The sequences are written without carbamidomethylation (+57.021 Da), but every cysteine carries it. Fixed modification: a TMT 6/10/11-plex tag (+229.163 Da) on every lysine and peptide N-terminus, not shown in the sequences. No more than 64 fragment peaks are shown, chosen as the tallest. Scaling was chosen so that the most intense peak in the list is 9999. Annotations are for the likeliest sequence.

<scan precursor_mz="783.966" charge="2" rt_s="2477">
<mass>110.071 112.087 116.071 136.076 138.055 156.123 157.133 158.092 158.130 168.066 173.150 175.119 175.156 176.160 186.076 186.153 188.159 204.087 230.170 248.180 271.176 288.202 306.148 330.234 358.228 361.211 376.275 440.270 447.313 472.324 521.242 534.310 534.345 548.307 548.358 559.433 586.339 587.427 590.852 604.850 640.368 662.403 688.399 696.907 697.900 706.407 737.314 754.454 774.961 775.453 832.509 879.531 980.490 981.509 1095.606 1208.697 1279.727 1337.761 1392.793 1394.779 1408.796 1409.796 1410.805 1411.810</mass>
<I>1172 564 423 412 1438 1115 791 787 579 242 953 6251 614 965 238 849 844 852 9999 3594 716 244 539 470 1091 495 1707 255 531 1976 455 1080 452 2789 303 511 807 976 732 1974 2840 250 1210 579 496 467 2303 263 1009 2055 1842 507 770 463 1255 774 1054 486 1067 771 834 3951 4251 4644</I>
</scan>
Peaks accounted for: y(1) 175.12 | y(2) 288.20 | y(4) 472.32 | y(6) 688.40 | b(1) 587.43 | b(3) 879.53 | b(5) 1095.61 | b(5)(2+) 548.31 | b(6) 1208.70 | b(6)(2+) 604.85 | b(7) 1279.73 | b(7)(2+) 640.37 | b(8)(2+) 696.91 | y(1)-NH3 158.09 | y(2)-NH3 271.18 | a(1) 559.43 | precursor-H2O(2+) 774.96 | precursor-NH3(2+) 775.45 | Imm-R-NH3 112.09 | Imm-Y 136.08 | intact tag 230.17
Ranked matches:
1. KYESELAIR, probability 99%
Mods: only the fixed ones
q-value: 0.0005
Protein's organism: Oreochromis niloticus
Measured neutral mass: 1565.917 Da
Cleavage: one end was not made by the enzyme

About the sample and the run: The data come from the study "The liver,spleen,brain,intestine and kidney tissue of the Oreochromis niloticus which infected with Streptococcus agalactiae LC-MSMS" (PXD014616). Species: Oreochromis niloticus niloticus. Experimental condition: fraction: 10. The protease used was trypsin. Spectra were acquired by HCD fragmentation; the instrument was Q Exactive.